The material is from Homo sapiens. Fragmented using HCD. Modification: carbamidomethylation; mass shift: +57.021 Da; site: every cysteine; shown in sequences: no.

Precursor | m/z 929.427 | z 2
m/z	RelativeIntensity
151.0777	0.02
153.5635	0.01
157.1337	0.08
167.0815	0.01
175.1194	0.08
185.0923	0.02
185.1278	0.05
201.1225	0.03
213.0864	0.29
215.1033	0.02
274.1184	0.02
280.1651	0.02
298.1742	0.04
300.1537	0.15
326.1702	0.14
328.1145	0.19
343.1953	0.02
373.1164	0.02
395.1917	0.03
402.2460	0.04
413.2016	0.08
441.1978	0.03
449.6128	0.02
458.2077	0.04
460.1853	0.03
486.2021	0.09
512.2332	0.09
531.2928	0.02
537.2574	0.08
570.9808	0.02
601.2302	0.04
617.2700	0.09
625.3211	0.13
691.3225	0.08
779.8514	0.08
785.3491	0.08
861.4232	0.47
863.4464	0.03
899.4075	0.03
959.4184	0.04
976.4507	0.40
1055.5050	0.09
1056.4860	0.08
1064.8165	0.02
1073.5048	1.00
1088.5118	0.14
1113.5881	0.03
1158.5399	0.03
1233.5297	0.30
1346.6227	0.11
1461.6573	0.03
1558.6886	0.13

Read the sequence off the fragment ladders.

The precursor, m/z 929.427 with charge state 2+, has neutral mass 1856.839 Da.

y ions: C-terminus first, starting mass water plus a proton (19.018):
y1 175.1194: +156.1016 = R
y3 402.2460: +227.1266 = possibly A + R, or L/I + N, or Q + V
y4 531.2928: +129.0468 = E
y5 691.3225: +160.0297 = C(+57.02)
y7 861.4232: +170.1007 = possibly A + V, or G + L/I
y8 976.4507: +115.0275 = perhaps D
y9 1073.5048: +97.0541 = P
y10 1233.5297: +160.0249 = C(+57.02)
y11 1346.6227: +113.0930 = L/I
y12 1461.6573: +115.0346 = D
From the final y ion to the full peptide (MH+): 396.19 = an unresolved gap

b series, N-terminal residue first, counted from a proton (1.007):
b2 185.1278: +184.1205 = possibly A + L/I
b3 300.1537: +115.0259 = D
b5 512.2332: +212.0795 = possibly D + P
b6 625.3211: +113.0879 = L/I
b7 785.3491: +160.0280 = C(+57.02)

Across the two ladders, b 300.1537 to the complement of y 1461.6573: 97.04 = P

What the steps support is [gap 184.1205]DPDLCP[gap 115.0275][gap 170.1007]CE[gap 227.1266]R; they leave the rest open. Each L may be isoleucine.

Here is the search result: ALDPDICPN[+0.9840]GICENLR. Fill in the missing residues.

184.1205 = AL (calculated 184.121)
115.0275 = N[+0.9840] (calculated 115.027)
170.1007 = GI (calculated 170.106)
227.1266 = NL (calculated 227.127)
Total: 1856.840 Da calculated, 1856.839 Da from the precursor.

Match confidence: almost certain, 99%
Identified fragments: 175.1194 = y1; 402.2460 = y3; 531.2928 = y4; 691.3225 = y5; 861.4232 = y7; 976.4507 = y8; 1073.5048 = y9; 537.2574 = y9(2+); 1233.5297 = y10; 617.2700 = y10(2+); 1346.6227 = y11; 1461.6573 = y12; 1558.6886 = y13; 779.8514 = y13(2+); 185.1278 = b2; 300.1537 = b3; 512.2332 = b5; 625.3211 = b6; 785.3491 = b7; 959.4184 = y8-17; 1055.5050 = y9-18; 1056.4860 = y9-17; 157.1337 = a2; 185.0923 = int DP-28; 213.0864 = int DP; 326.1702 = int LDP; 328.1145 = int DPD; 373.1164 = int CPN[+0.9840]; 441.1978 = int LDPD; 460.1853 = int GICE; 486.2021 = int PDIC